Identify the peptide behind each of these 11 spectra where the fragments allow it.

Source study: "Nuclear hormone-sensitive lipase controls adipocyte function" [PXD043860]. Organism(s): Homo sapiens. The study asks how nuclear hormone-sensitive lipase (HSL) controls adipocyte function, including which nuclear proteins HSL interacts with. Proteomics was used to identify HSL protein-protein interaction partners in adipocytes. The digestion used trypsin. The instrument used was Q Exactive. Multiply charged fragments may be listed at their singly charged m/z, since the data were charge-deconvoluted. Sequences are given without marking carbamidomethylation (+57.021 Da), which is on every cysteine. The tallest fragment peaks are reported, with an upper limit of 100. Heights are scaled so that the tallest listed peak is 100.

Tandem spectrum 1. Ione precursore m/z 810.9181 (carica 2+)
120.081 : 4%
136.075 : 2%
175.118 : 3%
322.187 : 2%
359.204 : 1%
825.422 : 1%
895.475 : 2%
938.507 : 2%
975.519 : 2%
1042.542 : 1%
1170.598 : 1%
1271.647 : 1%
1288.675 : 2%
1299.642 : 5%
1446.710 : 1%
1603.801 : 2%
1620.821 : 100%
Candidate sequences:
1. [Gln->pyro-Glu]-QGFPNRIVFQEFR: 99%
Measured neutral mass: 1619.822 Da
What each peak is: [(175.118, "y1"), (322.187, "y2"), (825.422, "y6"), (938.507, "y7"), (895.475, "b8"), (1042.542, "b9"), (1170.598, "b10"), (1299.642, "b11"), (1446.710, "b12"), (1288.675, "y10-NH3"), (1271.647, "a11"), (1620.821, "precursor"), (120.081, "imm. F")]

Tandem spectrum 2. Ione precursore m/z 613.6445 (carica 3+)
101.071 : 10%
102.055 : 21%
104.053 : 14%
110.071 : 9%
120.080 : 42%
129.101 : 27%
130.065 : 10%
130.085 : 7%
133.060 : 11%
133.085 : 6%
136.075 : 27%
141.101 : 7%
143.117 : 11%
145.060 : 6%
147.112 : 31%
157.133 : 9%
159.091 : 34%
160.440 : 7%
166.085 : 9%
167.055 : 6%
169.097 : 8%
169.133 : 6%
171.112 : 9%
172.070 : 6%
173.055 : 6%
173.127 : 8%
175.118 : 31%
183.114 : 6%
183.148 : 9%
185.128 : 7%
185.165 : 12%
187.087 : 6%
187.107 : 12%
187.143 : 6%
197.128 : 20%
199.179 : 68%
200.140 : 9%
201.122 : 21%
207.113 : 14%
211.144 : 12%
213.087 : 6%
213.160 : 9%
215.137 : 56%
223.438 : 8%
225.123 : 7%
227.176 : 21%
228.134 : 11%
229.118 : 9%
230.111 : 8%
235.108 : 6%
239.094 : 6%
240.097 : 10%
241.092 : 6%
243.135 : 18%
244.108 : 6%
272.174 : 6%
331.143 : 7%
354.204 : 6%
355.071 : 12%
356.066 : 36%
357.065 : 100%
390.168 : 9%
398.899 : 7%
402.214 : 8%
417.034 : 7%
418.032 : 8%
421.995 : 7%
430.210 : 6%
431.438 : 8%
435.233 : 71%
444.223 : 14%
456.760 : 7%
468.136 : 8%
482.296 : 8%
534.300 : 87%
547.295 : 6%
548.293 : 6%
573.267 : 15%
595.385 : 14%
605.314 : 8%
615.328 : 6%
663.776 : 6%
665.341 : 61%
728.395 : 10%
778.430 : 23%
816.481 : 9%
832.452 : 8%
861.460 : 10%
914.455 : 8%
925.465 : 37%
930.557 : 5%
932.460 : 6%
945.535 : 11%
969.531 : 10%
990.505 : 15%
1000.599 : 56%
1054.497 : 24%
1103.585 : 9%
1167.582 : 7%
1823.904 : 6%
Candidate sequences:
1. EIVSGWLEM[Oxidation]LMVYPR: 99%
Measured neutral mass: 1837.912 Da
What each peak is: [(175.118, "y1"), (272.174, "y2"), (435.233, "y3"), (534.300, "y4"), (665.341, "y5"), (778.430, "y6"), (925.465, "y7"), (1054.497, "y8"), (1167.582, "y9"), (243.135, "b2"), (914.455, "b8"), (861.460, "y7-CH4SO"), (990.505, "y8-CH4SO"), (1103.585, "y9-CH4SO"), (225.123, "b2-H2O"), (102.055, "a1"), (215.137, "a2"), (390.168, "int LEM[Oxidation]"), (430.210, "int VSGW"), (444.223, "int SGWL"), (104.053, "imm. M"), (136.075, "imm. Y"), (159.091, "imm. W")]

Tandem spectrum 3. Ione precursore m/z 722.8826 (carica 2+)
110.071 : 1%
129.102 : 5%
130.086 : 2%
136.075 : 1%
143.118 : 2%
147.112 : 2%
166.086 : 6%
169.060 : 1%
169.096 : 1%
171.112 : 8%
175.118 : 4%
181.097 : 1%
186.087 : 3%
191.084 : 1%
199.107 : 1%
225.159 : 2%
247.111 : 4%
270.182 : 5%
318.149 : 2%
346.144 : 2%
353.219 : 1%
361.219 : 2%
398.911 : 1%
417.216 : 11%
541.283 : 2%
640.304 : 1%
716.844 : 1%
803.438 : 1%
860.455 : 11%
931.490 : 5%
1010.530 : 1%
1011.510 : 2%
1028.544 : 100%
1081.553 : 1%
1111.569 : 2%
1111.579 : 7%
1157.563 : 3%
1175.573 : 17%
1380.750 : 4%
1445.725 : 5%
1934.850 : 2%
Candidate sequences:
1. VAVM[Oxidation]PAGSQQVSVR: 99%
Measured neutral mass: 1443.751 Da
What each peak is: [(175.118, "y1"), (361.219, "y3"), (803.438, "y7"), (860.455, "y8"), (931.490, "y9"), (1028.544, "y10"), (1175.573, "y11"), (171.112, "b2"), (270.182, "b3"), (417.216, "b4"), (1010.530, "y10-H2O"), (1011.510, "y10-NH3"), (1111.579, "y11-CH4SO"), (1157.563, "y11-H2O"), (353.219, "b4-CH4SO"), (143.118, "a2"), (169.096, "int PA"), (247.111, "int VM[Oxidation]"), (318.149, "int AVM[Oxidation]")]

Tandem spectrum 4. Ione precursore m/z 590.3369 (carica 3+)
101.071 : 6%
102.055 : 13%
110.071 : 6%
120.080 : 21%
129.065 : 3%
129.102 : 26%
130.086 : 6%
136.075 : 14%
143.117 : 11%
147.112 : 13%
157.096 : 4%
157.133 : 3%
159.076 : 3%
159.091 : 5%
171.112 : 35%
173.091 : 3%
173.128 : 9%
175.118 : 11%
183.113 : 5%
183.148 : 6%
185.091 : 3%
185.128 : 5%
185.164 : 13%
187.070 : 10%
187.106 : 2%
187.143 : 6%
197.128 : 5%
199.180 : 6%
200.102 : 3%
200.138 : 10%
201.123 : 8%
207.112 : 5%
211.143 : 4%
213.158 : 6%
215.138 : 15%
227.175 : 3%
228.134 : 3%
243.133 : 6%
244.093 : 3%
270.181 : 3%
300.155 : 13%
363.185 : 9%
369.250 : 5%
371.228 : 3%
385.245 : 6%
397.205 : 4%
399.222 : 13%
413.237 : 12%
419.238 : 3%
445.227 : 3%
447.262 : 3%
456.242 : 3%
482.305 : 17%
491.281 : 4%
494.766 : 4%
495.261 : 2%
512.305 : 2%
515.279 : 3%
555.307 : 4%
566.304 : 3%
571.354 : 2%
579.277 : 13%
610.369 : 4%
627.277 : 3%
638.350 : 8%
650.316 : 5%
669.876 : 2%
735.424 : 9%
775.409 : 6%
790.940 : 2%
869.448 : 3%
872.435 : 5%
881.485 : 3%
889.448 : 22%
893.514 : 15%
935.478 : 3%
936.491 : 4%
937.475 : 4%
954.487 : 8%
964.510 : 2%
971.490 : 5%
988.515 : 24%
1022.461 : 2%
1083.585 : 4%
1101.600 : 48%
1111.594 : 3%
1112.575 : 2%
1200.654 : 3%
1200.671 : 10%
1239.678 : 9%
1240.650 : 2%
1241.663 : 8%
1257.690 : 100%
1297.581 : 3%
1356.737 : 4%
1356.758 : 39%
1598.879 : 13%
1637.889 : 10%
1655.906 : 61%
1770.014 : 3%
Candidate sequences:
1. IGELVGVLVNHFKSEK: 99%
Measured neutral mass: 1767.989 Da
What each peak is: [(147.112, "y1"), (363.185, "y3"), (491.281, "y4"), (638.350, "y5"), (775.409, "y6"), (889.448, "y7"), (445.227, "y7^2"), (988.515, "y8"), (494.766, "y8^2"), (1101.600, "y9"), (1200.671, "y10"), (1257.690, "y11"), (1356.758, "y12"), (735.424, "y13^2"), (1598.879, "y14"), (1655.906, "y15"), (171.112, "b2"), (300.155, "b3"), (413.237, "b4"), (512.305, "b5"), (129.102, "y1-H2O"), (130.086, "y1-NH3"), (173.091, "y3-H2O^2"), (971.490, "y8-NH3"), (1083.585, "y9-H2O"), (1239.678, "y11-H2O"), (669.876, "y12-H2O^2"), (790.940, "y14-H2O^2"), (1637.889, "y15-H2O"), (143.117, "a2"), (385.245, "a4"), (157.096, "int VG"), (159.076, "int GE-CO"), (185.164, "int LV-CO"), (187.070, "int GE"), (213.158, "int LV"), (215.138, "int EL-CO"), (243.133, "int EL"), (270.181, "int LVG"), (369.250, "int LVGV"), (399.222, "int GELV"), (102.055, "imm. E"), (110.071, "imm. H"), (120.080, "imm. F")]

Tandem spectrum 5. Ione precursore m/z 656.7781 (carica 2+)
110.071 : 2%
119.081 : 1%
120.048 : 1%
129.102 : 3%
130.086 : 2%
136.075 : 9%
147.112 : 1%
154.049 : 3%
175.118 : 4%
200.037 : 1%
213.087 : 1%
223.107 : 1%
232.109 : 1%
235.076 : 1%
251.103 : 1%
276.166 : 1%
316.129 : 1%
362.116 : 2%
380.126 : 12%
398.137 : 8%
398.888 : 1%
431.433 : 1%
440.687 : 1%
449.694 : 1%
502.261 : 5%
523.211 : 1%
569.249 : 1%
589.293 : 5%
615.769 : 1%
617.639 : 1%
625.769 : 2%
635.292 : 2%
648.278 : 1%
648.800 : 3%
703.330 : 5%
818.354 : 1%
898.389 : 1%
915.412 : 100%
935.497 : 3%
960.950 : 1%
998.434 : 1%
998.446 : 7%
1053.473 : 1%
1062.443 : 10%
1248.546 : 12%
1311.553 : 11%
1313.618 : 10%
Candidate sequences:
1. YSM[Oxidation]PDNSPETR: 99%
Measured neutral mass: 1311.542 Da
What each peak is: [(175.118, "y1"), (276.166, "y2"), (502.261, "y4"), (589.293, "y5"), (703.330, "y6"), (818.354, "y7"), (915.412, "y8"), (1062.443, "y9"), (251.103, "b2"), (398.137, "b3"), (898.389, "y8-NH3"), (449.694, "y8-NH3^2"), (998.446, "y9-CH4SO"), (523.211, "y9-NH3^2"), (380.126, "b3-H2O"), (223.107, "a2"), (213.087, "int PD"), (235.076, "int SM[Oxidation]"), (136.075, "imm. Y")]

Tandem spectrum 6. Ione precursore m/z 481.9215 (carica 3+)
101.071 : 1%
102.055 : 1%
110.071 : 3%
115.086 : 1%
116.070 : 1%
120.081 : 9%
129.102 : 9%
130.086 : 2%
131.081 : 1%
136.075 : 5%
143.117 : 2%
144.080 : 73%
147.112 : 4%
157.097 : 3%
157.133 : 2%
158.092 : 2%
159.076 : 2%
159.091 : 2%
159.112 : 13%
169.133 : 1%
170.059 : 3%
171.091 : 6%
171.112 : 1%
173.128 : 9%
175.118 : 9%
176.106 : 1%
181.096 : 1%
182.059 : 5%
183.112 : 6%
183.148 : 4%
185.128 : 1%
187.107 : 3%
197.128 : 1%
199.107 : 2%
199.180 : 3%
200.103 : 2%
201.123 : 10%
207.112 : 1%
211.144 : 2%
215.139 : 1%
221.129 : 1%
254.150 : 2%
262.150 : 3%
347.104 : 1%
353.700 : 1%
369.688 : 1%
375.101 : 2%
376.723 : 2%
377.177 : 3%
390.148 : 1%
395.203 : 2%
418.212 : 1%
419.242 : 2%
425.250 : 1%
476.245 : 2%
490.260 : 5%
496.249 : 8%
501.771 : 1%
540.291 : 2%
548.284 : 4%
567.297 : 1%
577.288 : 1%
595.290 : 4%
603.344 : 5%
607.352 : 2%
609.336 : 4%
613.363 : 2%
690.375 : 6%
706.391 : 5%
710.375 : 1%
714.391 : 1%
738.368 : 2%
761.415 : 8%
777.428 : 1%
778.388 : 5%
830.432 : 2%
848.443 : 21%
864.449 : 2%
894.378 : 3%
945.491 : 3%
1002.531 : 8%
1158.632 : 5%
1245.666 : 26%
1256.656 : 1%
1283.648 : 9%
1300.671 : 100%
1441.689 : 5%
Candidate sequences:
1. TPSRASPTRMPSR: 90%
Measured neutral mass: 1442.743 Da
What each peak is: [(175.118, "y1"), (262.150, "y2"), (490.260, "y4"), (1002.531, "y9"), (501.771, "y9^2"), (1158.632, "y10"), (1245.666, "y11"), (199.107, "b2"), (158.092, "y1-NH3"), (181.096, "b2-H2O"), (496.249, "b5-NH3"), (171.112, "a2"), (476.245, "precursor-NH3^3")]

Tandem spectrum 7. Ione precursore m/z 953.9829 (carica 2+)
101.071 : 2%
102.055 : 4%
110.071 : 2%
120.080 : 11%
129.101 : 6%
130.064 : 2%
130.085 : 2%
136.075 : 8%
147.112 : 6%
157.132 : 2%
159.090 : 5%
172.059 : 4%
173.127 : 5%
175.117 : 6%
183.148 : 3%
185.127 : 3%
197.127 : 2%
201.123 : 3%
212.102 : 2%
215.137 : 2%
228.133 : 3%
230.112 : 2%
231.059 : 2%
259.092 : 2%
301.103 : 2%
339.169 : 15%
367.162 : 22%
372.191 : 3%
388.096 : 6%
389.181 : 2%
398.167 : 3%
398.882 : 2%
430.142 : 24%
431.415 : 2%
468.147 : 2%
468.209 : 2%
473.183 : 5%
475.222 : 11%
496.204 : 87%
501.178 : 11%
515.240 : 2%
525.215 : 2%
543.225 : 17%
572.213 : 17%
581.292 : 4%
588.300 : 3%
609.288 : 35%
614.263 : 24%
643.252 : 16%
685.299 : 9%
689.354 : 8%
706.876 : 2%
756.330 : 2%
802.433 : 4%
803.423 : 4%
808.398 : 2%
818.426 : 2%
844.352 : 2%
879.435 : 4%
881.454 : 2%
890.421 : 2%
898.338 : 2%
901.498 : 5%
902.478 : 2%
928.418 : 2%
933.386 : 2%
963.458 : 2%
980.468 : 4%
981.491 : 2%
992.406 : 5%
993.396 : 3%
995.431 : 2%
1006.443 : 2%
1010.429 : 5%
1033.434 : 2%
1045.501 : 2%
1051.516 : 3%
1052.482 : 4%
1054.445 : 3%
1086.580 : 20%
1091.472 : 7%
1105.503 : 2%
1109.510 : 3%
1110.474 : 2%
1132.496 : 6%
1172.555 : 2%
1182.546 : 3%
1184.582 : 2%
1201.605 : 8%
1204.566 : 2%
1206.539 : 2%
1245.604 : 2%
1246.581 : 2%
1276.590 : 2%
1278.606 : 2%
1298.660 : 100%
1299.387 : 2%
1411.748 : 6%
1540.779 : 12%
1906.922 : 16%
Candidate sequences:
1. TLLWNQGSTLPSLM[Oxidation]DSK: 80%
Measured neutral mass: 1905.951 Da
What each peak is: [(147.112, "y1"), (496.204, "y4"), (609.288, "y5"), (215.137, "b2"), (1298.660, "b12"), (1411.748, "b13"), (129.101, "y1-H2O"), (130.085, "y1-NH3"), (197.127, "b2-H2O"), (1540.779, "b14-H2O"), (101.071, "imm. Q"), (159.090, "imm. W")]

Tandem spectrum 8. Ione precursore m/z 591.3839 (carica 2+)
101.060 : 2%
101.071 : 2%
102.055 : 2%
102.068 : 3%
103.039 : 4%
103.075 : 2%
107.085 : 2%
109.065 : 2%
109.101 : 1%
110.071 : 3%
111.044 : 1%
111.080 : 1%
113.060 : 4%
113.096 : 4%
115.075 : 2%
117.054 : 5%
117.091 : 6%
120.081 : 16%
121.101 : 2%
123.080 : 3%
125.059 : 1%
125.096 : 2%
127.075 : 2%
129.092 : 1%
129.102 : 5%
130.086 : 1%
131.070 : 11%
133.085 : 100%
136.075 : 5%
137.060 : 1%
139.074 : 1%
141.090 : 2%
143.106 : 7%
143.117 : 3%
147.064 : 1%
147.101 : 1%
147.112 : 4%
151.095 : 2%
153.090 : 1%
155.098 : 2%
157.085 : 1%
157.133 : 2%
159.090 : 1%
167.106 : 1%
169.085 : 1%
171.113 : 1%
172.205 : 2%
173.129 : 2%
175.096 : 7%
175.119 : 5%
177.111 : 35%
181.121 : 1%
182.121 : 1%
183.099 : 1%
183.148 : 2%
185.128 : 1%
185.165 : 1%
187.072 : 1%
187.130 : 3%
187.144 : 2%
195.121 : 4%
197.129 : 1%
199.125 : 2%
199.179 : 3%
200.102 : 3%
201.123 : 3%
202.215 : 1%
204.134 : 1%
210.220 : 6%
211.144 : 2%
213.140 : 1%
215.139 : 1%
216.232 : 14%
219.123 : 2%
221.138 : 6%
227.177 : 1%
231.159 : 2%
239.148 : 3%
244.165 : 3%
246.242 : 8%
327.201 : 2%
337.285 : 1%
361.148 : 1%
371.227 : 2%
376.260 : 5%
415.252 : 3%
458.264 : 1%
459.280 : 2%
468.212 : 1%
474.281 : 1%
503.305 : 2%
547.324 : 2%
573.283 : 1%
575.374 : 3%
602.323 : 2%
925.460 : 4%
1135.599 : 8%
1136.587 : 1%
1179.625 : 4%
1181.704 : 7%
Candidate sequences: unknown
Measured neutral mass: 1180.753 Da

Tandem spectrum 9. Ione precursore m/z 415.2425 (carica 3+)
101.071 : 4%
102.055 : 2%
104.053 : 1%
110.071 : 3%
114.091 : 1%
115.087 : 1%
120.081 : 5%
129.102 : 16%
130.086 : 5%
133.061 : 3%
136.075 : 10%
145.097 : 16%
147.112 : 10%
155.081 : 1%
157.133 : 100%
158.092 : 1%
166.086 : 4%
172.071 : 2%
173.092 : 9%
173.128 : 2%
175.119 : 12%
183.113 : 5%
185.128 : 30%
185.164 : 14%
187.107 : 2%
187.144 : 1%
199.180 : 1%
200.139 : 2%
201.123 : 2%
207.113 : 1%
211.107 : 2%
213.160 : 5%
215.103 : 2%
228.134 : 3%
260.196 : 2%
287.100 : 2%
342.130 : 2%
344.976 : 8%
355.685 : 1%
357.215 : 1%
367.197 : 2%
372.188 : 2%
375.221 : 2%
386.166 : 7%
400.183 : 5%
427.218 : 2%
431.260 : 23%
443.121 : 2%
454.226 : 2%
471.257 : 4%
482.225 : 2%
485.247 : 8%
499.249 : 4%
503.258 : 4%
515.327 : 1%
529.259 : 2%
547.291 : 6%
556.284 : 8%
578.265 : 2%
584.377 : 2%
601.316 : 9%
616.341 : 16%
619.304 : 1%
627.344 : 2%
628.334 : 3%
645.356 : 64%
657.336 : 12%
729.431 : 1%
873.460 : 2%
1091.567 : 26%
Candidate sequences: no confident match
Measured neutral mass: 1242.706 Da

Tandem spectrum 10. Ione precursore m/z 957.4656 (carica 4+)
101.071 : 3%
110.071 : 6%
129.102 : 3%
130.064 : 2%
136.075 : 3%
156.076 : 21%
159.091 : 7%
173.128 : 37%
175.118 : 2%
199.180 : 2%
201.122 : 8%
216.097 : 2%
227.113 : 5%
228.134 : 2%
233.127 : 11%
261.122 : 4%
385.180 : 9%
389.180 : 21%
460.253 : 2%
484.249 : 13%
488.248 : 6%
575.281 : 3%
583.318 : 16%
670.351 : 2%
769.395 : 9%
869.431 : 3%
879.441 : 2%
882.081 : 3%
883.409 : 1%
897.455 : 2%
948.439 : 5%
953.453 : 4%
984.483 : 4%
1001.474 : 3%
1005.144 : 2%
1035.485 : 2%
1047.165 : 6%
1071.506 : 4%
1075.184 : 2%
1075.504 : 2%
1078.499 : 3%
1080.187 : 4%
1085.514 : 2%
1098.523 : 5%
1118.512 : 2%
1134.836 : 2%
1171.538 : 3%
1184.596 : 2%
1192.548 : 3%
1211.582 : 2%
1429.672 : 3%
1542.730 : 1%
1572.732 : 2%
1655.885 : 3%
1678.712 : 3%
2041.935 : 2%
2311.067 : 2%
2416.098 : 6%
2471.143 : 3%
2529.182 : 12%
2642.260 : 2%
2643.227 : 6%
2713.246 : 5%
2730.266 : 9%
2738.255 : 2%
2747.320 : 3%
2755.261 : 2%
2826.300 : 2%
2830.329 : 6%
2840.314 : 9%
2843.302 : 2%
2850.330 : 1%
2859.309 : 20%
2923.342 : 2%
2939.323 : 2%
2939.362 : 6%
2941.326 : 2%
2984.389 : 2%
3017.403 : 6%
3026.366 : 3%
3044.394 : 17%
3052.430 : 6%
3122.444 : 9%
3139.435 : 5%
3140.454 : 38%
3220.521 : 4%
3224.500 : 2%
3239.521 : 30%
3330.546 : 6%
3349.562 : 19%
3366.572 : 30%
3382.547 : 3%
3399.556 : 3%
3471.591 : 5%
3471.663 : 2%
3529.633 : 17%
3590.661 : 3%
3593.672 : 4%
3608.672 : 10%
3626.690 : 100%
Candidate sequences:
1. MLNPYYNQAYFLLEEGSKPEEVDQVLEEFGFK: 25%
Measured neutral mass: 3825.833 Da
What each peak is: [(869.431, "y7"), (1211.582, "y10"), (897.455, "y15^2"), (1098.523, "y19^2"), (2859.309, "b24"), (129.102, "y1-H2O"), (2713.246, "b23-H2O"), (2941.326, "b25-NH3"), (101.071, "imm. Q"), (136.075, "imm. Y")]

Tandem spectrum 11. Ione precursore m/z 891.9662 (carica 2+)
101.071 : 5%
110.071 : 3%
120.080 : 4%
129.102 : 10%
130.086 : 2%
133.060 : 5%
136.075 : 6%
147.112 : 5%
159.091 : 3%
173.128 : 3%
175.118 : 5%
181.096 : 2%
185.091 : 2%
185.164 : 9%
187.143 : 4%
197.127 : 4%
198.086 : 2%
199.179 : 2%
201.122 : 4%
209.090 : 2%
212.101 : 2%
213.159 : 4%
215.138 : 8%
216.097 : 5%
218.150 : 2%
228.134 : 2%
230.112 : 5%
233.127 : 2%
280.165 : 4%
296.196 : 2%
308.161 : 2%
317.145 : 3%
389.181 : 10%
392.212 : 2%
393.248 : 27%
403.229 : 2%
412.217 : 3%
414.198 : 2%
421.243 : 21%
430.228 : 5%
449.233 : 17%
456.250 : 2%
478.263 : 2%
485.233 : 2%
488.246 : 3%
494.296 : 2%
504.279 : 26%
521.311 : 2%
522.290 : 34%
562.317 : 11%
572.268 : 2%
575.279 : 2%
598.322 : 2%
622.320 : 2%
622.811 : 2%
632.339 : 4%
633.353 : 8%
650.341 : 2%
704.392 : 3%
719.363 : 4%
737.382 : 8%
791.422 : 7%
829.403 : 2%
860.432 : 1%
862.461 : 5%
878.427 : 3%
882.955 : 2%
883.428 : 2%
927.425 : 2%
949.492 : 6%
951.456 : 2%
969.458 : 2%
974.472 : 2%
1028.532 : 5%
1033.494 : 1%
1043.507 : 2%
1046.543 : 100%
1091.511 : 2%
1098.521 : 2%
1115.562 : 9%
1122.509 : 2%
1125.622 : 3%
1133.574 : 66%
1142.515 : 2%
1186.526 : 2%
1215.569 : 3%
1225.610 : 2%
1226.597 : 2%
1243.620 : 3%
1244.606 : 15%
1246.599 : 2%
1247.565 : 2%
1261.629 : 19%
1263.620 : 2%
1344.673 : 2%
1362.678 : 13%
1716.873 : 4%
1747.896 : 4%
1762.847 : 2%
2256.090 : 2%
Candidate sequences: unidentified
Measured neutral mass: 1781.918 Da